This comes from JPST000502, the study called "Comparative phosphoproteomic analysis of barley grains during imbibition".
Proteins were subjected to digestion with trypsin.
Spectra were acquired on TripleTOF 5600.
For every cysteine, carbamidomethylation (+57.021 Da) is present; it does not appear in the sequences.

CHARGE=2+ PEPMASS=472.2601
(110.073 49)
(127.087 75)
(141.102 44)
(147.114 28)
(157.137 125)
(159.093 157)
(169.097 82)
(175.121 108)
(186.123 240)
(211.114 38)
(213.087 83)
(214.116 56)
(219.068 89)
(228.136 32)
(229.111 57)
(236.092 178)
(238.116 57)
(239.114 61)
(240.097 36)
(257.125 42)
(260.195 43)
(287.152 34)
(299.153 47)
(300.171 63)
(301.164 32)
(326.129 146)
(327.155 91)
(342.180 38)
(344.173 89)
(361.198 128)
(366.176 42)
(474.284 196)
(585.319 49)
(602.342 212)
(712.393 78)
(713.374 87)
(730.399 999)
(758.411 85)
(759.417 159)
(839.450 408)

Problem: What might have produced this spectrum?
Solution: NVQQLWR, 0.99

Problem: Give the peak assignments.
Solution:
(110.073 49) n/a
(127.087 75) n/a
(141.102 44) n/a
(147.114 28) n/a
(157.137 125) n/a
(159.093 157) imm. W
(169.097 82) n/a
(175.121 108) y1+
(186.123 240) a2+
(211.114 38) n/a
(213.087 83) n/a
(214.116 56) b2+
(219.068 89) n/a
(228.136 32) int. VQ
(229.111 57) n/a
(236.092 178) n/a
(238.116 57) n/a
(239.114 61) n/a
(240.097 36) n/a
(257.125 42) int. QQ
(260.195 43) n/a
(287.152 34) n/a
(299.153 47) n/a
(300.171 63) int. LW
(301.164 32) n/a
(326.129 146) n/a
(327.155 91) n/a
(342.180 38) b3+
(344.173 89) y2-NH3+
(361.198 128) y2+
(366.176 42) n/a
(474.284 196) y3+
(585.319 49) y4-NH3+
(602.342 212) y4+
(712.393 78) n/a
(713.374 87) y5-NH3+
(730.399 999) y5+
(758.411 85) n/a
(759.417 159) n/a
(839.450 408) n/a

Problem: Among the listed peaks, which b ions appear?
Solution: b2 and b3.